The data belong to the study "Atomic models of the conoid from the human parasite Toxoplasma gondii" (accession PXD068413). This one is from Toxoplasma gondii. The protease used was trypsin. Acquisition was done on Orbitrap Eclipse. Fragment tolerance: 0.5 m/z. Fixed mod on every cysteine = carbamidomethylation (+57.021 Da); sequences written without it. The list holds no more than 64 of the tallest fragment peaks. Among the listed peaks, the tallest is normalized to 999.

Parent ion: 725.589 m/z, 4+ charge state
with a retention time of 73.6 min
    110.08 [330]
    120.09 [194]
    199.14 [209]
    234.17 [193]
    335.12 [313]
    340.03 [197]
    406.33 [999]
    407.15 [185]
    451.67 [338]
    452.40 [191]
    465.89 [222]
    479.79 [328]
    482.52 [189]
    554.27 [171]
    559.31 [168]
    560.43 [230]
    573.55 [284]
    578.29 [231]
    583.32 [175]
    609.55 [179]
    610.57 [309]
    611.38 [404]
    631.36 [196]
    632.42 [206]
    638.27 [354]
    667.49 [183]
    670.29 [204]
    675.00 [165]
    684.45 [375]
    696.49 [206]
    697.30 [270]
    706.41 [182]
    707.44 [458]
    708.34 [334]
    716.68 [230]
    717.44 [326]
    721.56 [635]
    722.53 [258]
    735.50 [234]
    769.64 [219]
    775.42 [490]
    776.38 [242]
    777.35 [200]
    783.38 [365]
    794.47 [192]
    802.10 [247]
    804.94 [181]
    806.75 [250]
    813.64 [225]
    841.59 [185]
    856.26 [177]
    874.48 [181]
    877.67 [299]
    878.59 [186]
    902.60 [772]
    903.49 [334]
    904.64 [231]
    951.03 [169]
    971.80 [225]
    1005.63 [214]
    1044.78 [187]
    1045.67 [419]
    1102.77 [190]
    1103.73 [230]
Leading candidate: RFPGTHDFFDFVHNHGGYTNAFTSK
Match probability: 99%
Modified residues: none; Monoisotopic mass: 2898.3263 Da; Explained intensity: 32%; Bonds covered: 11 of 24; Measured neutral mass: 2898.327 Da
Fragment matches:
110.08	immonium H
120.09	immonium F
234.17	y2
335.12	y3
406.33	b7²⁺
479.79	b8²⁺
559.31	b5
573.55	b14³⁺
638.27	b16³⁺
667.49	y6
684.45	b11²⁺
696.49	b6
697.30	y18³⁺
717.44	y13²⁺
735.50	y19³⁺
783.38	b20³⁺ or a7
971.80	y17²⁺
1102.77	y19²⁺